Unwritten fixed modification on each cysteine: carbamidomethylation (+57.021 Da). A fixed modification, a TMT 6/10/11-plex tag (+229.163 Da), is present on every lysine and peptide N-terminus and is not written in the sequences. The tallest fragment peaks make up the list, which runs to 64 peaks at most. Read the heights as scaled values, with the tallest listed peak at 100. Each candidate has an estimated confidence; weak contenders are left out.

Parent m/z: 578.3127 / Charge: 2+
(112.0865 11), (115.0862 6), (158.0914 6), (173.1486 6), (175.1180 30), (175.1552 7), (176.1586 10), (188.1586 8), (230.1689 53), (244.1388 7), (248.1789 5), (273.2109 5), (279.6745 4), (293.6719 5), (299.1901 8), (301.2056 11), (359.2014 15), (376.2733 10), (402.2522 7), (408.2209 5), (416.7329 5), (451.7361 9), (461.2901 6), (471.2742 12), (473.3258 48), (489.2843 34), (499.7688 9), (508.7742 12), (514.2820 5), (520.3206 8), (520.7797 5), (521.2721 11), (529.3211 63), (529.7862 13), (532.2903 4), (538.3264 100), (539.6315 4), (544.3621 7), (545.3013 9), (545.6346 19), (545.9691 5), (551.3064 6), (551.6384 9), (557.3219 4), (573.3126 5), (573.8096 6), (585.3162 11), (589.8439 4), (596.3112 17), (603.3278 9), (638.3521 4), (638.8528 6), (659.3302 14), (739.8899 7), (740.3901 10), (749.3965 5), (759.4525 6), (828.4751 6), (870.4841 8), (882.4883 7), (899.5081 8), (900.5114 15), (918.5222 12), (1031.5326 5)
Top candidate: S(+79.97)GSAAPK (confidence 98%)
Modified residues: phosphorylation on S1 | Share of listed intensity explained: 25% | Backbone bonds with an ion: 4 of 6 | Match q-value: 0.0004 | Residues whose order the peaks leave open: G2-A4
Fragment assignments:
y1+	376.2733
y2+	473.3258
y3+	544.3621
y6+	759.4525
b4-H3PO4+	514.2820
b5-H3PO4+	585.3162
precursor-H3PO4++	529.3211
intact tag	230.1689

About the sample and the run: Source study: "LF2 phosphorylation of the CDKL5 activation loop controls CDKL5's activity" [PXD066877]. Organism of origin: Chlamydomonas reinhardtii. Conditions of this sample: method: TMT 6-plex, Q Exactive Plus. Digestion protease: trypsin. Peptide fragmentation: HCD.